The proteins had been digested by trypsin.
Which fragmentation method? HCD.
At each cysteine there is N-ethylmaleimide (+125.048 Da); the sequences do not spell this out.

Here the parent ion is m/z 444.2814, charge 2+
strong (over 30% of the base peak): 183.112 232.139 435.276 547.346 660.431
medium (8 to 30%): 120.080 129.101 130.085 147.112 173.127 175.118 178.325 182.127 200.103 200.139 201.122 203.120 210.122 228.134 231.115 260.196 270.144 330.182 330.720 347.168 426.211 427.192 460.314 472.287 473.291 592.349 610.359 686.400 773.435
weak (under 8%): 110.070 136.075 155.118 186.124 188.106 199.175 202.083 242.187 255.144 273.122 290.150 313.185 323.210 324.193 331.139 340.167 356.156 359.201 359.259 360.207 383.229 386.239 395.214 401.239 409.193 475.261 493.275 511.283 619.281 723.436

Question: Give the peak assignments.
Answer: y1+ 147.11, y2+ 260.20, y3+ 359.26, y4+ 460.31, y5+ 547.35, y6+ 660.43, y6++ 330.72, b2+ 228.13, y1-H2O+ 129.10, y1-NH3+ 130.09, y2-H2O+ 242.19, b2-H2O+ 210.12, b3-H2O+ 323.21, b3-NH3+ 324.19, b5-H2O+ 511.28, b6-H2O+ 610.36, b7-H2O+ 723.44, a2+ 200.14, precursor-H2O++ 435.28, internal-IS-CO 173.13, internal-IS-H2O 183.11, internal-IS 201.12, internal-VIST 401.24

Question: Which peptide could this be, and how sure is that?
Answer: QVISTVLK
Match probability: 0.99

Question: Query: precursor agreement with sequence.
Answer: The computed m/z is 444.2817; the error is therefore -0.6 ppm.

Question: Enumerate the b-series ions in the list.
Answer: b2.

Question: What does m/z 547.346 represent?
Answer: The ion y5+ gives the peak at m/z 547.346; it corresponds to the last 5 residues (STVLK), charge 1+.

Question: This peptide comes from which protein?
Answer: DNA-directed RNA polymerase subunit (RHTO0S_03e08702g, A0A061AMJ1, Rhodotorula toruloides), residues 816 to 823 (not unique: other genes encoding it, 3).